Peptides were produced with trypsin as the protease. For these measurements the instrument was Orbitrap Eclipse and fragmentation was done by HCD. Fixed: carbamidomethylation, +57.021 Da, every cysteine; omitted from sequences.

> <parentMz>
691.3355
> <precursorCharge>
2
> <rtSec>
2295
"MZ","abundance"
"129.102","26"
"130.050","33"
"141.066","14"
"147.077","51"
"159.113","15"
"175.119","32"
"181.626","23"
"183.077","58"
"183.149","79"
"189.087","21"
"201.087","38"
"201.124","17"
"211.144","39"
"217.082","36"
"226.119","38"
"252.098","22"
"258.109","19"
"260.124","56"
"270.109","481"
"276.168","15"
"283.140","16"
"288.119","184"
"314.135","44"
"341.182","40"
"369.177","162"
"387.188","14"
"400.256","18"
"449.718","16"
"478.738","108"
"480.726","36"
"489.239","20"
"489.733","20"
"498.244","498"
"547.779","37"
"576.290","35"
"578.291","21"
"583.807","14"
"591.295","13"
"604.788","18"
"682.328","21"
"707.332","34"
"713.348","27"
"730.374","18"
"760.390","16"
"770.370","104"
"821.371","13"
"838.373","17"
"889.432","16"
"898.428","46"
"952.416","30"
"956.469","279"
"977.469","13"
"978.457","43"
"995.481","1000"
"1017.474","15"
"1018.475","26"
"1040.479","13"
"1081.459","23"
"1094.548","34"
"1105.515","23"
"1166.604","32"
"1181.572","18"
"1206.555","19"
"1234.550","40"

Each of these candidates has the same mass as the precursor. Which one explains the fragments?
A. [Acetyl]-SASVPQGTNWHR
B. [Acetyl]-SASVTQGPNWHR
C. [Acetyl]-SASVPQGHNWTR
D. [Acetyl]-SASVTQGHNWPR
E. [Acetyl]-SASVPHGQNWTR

C
Matched b and y ions stand at 15 for A, 12 for B, 17 for C, 11 for D and 15 for E.

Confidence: secure
Fragment assignments: 175.119 is y1 | 276.168 is y2 | 576.290 is y4 | 713.348 is y5 | 770.370 is y6 | 898.428 is y7 | 449.718 is y7(2+) | 995.481 is y8 | 498.244 is y8(2+) | 1094.548 is y9 | 547.779 is y9(2+) | 1181.572 is y10 | 591.295 is y10(2+) | 130.050 is b1 | 201.087 is b2 | 288.119 is b3 | 387.188 is b4 | 977.469 is y8-H2O | 978.457 is y8-NH3 | 489.239 is y8-H2O(2+) | 489.733 is y8-NH3(2+) | 183.077 is b2-H2O | 270.109 is b3-H2O | 369.177 is b4-H2O | 260.124 is a3 | 682.328 is parent-H2O(2+) | 226.119 is int(PQ) | 283.140 is int(PQG)